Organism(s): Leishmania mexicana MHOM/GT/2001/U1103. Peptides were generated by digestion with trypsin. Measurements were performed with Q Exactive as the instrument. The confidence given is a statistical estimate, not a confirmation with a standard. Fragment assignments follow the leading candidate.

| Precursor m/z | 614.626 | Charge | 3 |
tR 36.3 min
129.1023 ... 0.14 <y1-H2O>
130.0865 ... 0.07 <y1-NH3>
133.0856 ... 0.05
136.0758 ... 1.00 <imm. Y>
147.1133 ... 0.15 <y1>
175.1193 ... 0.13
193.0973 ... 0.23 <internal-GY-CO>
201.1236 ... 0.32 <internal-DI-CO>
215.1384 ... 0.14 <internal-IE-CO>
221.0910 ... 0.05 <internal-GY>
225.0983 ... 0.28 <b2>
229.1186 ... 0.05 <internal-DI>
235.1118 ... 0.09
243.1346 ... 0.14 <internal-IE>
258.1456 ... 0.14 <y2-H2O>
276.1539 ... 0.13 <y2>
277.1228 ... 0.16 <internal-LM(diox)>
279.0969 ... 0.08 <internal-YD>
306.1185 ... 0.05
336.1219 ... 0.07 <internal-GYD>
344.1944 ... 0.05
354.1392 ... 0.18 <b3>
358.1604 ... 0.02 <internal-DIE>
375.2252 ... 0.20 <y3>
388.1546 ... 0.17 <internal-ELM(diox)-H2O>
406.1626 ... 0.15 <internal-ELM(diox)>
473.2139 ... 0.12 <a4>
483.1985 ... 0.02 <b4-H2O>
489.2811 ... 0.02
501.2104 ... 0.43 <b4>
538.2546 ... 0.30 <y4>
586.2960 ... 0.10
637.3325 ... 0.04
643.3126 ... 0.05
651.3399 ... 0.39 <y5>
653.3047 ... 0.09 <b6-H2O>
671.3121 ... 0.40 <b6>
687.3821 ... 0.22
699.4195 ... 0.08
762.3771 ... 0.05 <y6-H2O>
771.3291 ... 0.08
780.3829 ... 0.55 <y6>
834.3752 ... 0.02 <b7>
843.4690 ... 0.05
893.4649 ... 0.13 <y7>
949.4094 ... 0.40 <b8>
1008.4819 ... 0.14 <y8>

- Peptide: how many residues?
  Residues: 15.

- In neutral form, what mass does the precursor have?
  The value is 1840.856 Da, the product of (m/z − 1.00728) and 3.

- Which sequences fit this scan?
  HSEFIGYDIELM(diox)VEK
Estimated probability: 90%

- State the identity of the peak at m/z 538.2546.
  The signal at m/z 538.2546 corresponds to y4, namely the last 4 residues (MVEK), charge 1+.